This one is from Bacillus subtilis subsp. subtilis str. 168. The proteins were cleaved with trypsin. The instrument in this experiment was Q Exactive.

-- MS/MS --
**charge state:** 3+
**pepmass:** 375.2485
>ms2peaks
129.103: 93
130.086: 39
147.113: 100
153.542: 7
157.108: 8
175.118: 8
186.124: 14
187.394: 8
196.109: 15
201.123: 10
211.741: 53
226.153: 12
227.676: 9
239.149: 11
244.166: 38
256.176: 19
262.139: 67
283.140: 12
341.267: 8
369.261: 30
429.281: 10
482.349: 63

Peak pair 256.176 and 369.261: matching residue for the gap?
The residue mass of leucine or isoleucine (L/I) is 113.084, which matches the gap of 113.085.

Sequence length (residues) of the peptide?
It contains 10 residues.

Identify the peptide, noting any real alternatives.
* VRILVNGKPK: 0.99

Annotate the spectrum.
y1	147.11
y2	244.17
y4	429.28
b2	256.18
b3	369.26
b4	482.35
y1-H2O	129.10
y1-NH3	130.09
y2-H2O	226.15
b2-NH3	239.15
a3	341.27
GK internal	186.12

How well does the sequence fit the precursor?
Since the calculated m/z is 375.2485, the error works out to 0.0 ppm.

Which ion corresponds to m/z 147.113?
Ion: y1. m/z: 147.113. Corresponds to the last residue (K), charge 1+.

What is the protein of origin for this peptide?
Large ribosomal subunit protein bL28 (rpmB, P37807), residues 36 to 45.